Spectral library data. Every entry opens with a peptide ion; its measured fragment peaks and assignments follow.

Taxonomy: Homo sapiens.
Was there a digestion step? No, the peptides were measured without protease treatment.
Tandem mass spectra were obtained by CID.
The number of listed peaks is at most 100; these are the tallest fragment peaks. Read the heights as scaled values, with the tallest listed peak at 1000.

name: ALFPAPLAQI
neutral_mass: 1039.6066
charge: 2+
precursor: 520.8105
mass_to_charge: [151.1294,157.1337,178.2487,178.2584,185.1283,200.1029,242.1497,243.1337,260.1601,281.0508,283.0477,287.1753,299.0614,301.0583,316.1653,331.1973,332.1967,375.2236,391.2331,410.2394,416.0370,417.0370,428.7498,429.2499,444.2831,450.2744,455.2628,461.7664,472.2917,488.3075,497.3009,498.2601,500.2867,502.2869,503.3058,504.1078,524.3067,540.3394,541.3343,552.3029,612.3715,665.3911,692.4048,709.4243,716.4179,725.3964,781.4616,794.4318,856.4947,909.5192,922.5232]
y: [45,14,151,24,13,21,23,22,41,30,19,103,248,138,15,92,229,14,13,19,16,25,38,43,16,28,72,20,28,26,25,21,917,23,158,239,17,18,1000,18,34,15,13,512,25,18,101,22,26,190,53]
label: [null,"a2+",null,null,"b2+","int. AQ","y2-H2O+","y2-NH3+","y2+",null,null,null,null,null,"int. FPA","y3+","b3+",null,null,"int. PLAQ",null,null,null,"b4+","y4+","int. PAPLA",null,null,"a5+",null,null,null,"b5+",null,null,null,"y5-NH3+",null,"y5+",null,"y6+",null,null,"y7+",null,null,"b8+",null,"y8+","b9+",null]
Conf.: 0.99

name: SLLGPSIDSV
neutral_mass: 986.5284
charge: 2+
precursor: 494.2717
mass_to_charge: [139.0505,144.3771,148.4147,151.1265,151.9068,161.3611,164.5113,173.1286,174.5252,178.2381,178.2531,191.8904,194.5076,201.1234,265.1545,269.1861,275.9352,302.1347,314.2066,316.1500,320.1447,354.0664,371.2296,378.6940,414.7539,428.7482,429.2339,469.9419,472.2376,476.2661,476.3011,476.3580,476.7599,479.7837,482.8351,485.8309,558.2924,656.3312,668.3991,673.3638,674.3354,724.4729,783.4263,785.4522,855.4265,856.5016,870.4612,900.8832]
y: [27,25,23,369,21,28,26,50,26,27,1000,27,27,59,46,38,29,50,247,33,160,31,36,30,107,111,174,32,47,76,126,99,60,31,35,47,124,50,254,52,482,47,44,53,42,99,53,31]
label: [null,null,null,null,null,null,null,"a2+",null,null,null,null,null,"b2+",null,null,null,"y3-H2O+","b3+","int. SID","y3+",null,"b4+",null,null,null,null,null,null,null,null,null,null,null,null,null,null,"y7-H2O+","b7+",null,"y7+",null,"b8+",null,null,null,"b9+",null]
Conf.: 0.99

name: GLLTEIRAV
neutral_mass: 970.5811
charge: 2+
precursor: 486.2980
mass_to_charge: [143.1175,151.1289,171.1127,175.1078,178.2443,178.2543,185.1648,189.1232,201.0867,211.1799,213.1598,215.1382,225.1003,239.1750,273.4278,284.1968,294.2887,331.2086,345.2239,356.7174,358.2737,379.7334,383.1911,383.7328,384.1893,385.2443,392.2394,398.7580,401.2448,413.2395,418.7515,427.2697,427.7586,444.2589,444.2922,458.1616,458.2707,458.3081,458.3354,458.3454,459.7730,462.8075,463.2960,463.6958,467.0692,467.7679,468.2872,470.2650,496.2767,503.7378,509.3160,514.2868,526.3220,527.3256,557.3787,558.3795,587.3506,609.3578,627.3694,639.4128,640.4104,686.4225,687.4240,688.3977,698.3849,757.4570,758.4598,783.4719,795.5082,796.5118,801.4827,853.5317,854.5109,871.5454,952.5154]
y: [72,138,46,80,107,458,214,87,16,15,182,17,12,97,13,279,12,192,247,12,11,24,13,15,13,231,450,111,381,98,48,25,54,21,239,14,26,755,15,15,105,138,170,45,16,16,171,14,209,17,18,349,97,149,91,116,414,46,138,77,133,23,157,712,83,339,1000,506,90,369,182,70,202,15,13]
label: ["a2+",null,"b2+",null,null,null,null,"y2+",null,null,null,"int. LT",null,null,null,"b3+",null,null,"y3+",null,null,null,null,null,null,"b4+","b7++",null,"y7++",null,"b8-H2O++",null,"b8++",null,null,null,null,"y4+",null,null,null,null,null,null,null,null,null,null,"b5-H2O+",null,null,"b5+",null,null,null,null,"y5+","b6-H2O+","b6+",null,null,null,null,"y6+",null,null,null,"b7+",null,null,"y7+",null,"b8+",null,null]
Conf.: 0.99

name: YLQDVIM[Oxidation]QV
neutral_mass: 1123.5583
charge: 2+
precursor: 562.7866
mass_to_charge: [151.1282,178.2515,228.1338,246.1447,276.1008,277.1541,393.1799,405.2133,440.2174,475.0039,487.7640,489.2383,491.2527,504.2463,506.2640,539.7850,545.3092,601.2965,604.3323,619.3083,715.3669,720.3595,732.3928,879.4278,1007.4855]
y: [64,221,26,40,37,15,933,34,17,20,27,18,14,42,333,41,18,15,34,314,19,44,1000,92,61]
label: [null,null,"y2-H2O+","y2+","int. M[Oxidation]Q","b2+","y3+","b3+",null,null,null,"y4-NH3+",null,null,"y4+",null,null,"b5-H2O+",null,"b5+","b6-NH3+","y6+","b6+","b7+","b8+"]
Conf.: 0.99

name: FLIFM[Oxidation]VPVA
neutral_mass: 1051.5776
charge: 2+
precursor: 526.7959
mass_to_charge: [151.0656,151.0776,151.0954,151.1019,151.1135,151.1191,151.1266,151.1351,151.1403,151.1517,151.1581,151.1642,151.1883,169.1333,174.3168,178.2482,178.2581,197.1283,199.4838,247.5487,261.1594,281.4091,286.1758,374.2446,385.2435,390.9609,396.2240,412.2726,426.2088,432.7366,437.9856,438.2696,456.2806,461.2764,461.8043,468.2755,470.1969,482.2716,484.2754,488.4763,508.2034,508.3039,508.8260,508.8657,509.1532,509.3007,509.3402,509.4441,597.3616,654.6426,663.9307,668.3493,679.3490,767.4156,921.5353,963.5359,976.2922]
y: [37,31,42,52,63,152,816,218,56,35,45,38,36,34,33,973,197,41,28,27,47,33,675,61,279,36,48,39,34,114,34,46,438,57,214,67,40,626,50,35,47,36,275,70,51,109,46,44,343,37,34,293,148,1000,111,159,43]
label: [null,null,null,null,null,null,null,null,null,null,null,null,null,null,null,null,null,null,null,null,"b2+",null,"y3+","b3+","y4+",null,null,null,null,null,null,null,null,null,null,null,null,null,null,null,null,null,null,null,null,null,null,null,null,null,null,"b5+","y6+","b6+",null,"b8+",null]
Conf.: 0.99